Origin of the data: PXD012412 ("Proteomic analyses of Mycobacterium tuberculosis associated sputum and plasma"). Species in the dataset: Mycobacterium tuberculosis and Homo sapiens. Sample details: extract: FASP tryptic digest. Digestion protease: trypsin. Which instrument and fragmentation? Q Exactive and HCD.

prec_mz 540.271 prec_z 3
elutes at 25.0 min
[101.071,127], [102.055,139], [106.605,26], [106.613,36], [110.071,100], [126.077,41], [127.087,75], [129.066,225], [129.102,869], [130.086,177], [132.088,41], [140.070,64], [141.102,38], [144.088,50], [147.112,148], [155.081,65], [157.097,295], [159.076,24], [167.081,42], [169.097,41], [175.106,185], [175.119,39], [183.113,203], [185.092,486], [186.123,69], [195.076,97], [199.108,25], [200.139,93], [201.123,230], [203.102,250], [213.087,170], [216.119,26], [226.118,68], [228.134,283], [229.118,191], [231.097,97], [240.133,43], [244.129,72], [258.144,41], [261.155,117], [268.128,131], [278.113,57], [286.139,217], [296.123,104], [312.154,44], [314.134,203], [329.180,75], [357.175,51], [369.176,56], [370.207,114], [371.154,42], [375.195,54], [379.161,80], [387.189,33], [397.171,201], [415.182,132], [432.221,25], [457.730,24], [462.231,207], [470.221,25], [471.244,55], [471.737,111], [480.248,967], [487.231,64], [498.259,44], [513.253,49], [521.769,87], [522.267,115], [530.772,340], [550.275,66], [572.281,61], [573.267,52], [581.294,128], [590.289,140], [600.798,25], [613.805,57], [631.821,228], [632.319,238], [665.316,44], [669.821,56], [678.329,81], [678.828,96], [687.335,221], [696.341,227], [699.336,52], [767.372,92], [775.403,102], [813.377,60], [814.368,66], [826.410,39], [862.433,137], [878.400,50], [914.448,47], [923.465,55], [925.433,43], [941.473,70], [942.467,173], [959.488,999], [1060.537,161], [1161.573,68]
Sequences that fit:
* AGVETTTPSK[Carbamidomethyl]QSNNK (90%)
Elemental formula: C65H111N21O27
Explained intensity: 75%
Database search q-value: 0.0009
Precursor neutral mass: 1617.791 Da
Identified fragments: 147.112 y1+ | 261.155 y2+ | 375.195 y3+ | 462.231 y4+ | 590.289 y5+ | 775.403 y6+ | 862.433 y7+ | 959.488 y8+ | 480.248 y8++ | 1060.537 y9+ | 530.772 y9++ | 1161.573 y10+ | 581.294 y10++ | 631.821 y11++ | 696.341 y12++ | 129.066 b2+ | 228.134 b3+ | 357.175 b4+ | 129.102 y1-H2O+ | 130.086 y1-NH3+ | 244.129 y2-NH3+ | 572.281 y5-H2O+ | 573.267 y5-NH3+ | 941.473 y8-H2O+ | 942.467 y8-NH3+ | 471.244 y8-H2O++ | 471.737 y8-NH3++ | 521.769 y9-H2O++ | 687.335 y12-H2O++ | 613.805 b12-H2O++ | 101.071 a2+ | 200.139 a3+ | 329.180 a4+ | 157.097 internal-GV | 167.081 internal-PS-H2O | 175.106 internal-TT-CO | 185.092 internal-PS | 199.108 internal-TP | 201.123 internal-VE-CO | 203.102 internal-TT | 213.087 internal-ET-H2O | 229.118 internal-VE | 231.097 internal-ET | 268.128 internal-GVE-H2O | 286.139 internal-GVE | 370.207 internal-PSK[Carbamidomethyl] | 387.189 internal-GVET | 699.336 internal-PSK[Carbamidomethyl]QSN | 102.055 immonium E | 632.319 y11++ isotope